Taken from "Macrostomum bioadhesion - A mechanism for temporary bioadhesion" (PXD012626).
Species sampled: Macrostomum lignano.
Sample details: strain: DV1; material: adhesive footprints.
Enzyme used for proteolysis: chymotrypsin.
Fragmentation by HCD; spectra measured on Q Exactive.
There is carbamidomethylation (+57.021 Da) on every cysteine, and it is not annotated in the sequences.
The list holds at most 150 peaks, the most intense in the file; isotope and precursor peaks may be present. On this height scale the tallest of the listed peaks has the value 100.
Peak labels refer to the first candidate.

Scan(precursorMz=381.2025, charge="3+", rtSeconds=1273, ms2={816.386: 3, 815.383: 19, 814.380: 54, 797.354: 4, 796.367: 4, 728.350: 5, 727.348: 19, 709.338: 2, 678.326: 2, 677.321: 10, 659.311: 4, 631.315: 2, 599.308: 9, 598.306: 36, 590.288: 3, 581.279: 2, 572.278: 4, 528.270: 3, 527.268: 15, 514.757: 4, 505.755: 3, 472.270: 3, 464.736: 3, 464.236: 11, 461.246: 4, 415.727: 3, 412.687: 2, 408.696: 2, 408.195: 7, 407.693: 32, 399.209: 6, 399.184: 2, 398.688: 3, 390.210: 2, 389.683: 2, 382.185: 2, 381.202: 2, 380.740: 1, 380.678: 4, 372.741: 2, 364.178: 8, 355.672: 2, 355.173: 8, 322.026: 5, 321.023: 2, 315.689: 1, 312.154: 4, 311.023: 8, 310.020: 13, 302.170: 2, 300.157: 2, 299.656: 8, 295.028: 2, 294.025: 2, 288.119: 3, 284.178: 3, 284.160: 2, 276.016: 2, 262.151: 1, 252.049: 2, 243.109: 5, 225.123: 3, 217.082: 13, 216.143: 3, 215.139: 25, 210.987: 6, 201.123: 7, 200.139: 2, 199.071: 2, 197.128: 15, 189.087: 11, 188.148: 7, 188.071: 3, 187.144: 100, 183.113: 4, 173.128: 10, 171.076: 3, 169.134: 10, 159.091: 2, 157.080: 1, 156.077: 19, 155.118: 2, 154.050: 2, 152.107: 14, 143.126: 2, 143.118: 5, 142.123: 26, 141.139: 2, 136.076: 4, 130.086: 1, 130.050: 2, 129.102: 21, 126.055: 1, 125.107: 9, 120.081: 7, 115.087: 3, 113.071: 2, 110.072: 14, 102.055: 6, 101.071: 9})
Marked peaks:
| m/z | ion |
|---|---|
| 187.144 | a2 |
| 814.380 | y7 |
| 598.306 | y5 |
| 407.693 | y7²⁺ |
| 215.139 | b2 |
| 156.077 | y1 |
| 815.383 | y7 iso1 |
| 727.348 | y6 |
| 197.128 | b2-H2O |
| 527.268 | y4 |
| 110.072 | Imm-H |
| 217.082 | int(SE) |
| 189.087 | int(SE-CO) |
| 464.236 | y8²⁺ |
| 173.128 | int(LS-CO) |
| 101.071 | Imm-Q |
| 599.308 | y5 iso1 |
| 299.656 | y5²⁺ |
| 364.178 | y6²⁺ |
| 355.173 | y6-H2O²⁺ |
| 408.195 | y7²⁺ iso1 |
| 201.123 | int(LS) |
| 188.148 | a2 iso1 |
| 399.209 | y3 |
| 102.055 | Imm-E |
| 728.350 | y6 iso1 |
| 243.109 | y2 |
| 514.757 | y9²⁺ |
| 797.354 | y7-NH3 |
| 183.113 | int(LS-H2O) |
| 796.367 | y7-H2O |
| 398.688 | y7-H2O²⁺ |
| 816.386 | y7 iso2 |
| 464.736 | y8²⁺ iso1 |
| 528.270 | y4 iso1 |
| 288.119 | int(SEA) |
| 216.143 | b2 iso1 |
| 505.755 | y9-H2O²⁺ |
| 581.279 | y5-NH3 |
| 408.696 | y7²⁺ iso2 |
| 284.160 | int(TLS-H2O) |
| 300.157 | y5²⁺ iso1 |
| 709.338 | y6-H2O |
| 302.170 | int(TLS) |
| 199.071 | int(SE-H2O) |
| 381.202 | precursor³⁺ |
| 355.672 | y6-H2O²⁺ iso1 |
| 399.184 | y7-NH3²⁺ |
| 157.080 | y1 iso1 |
Peptide call: LTLSEAQRSH
How sure: firm, 99%
Competing matches: none
Mods: none | Molecular formula: C47H80N16O17 | Monoisotopic mass: 1140.5887 Da | Share of listed intensity explained: 70% | Cleavages seen: 9 of 9 | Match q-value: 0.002 | Stretches of unproven order: none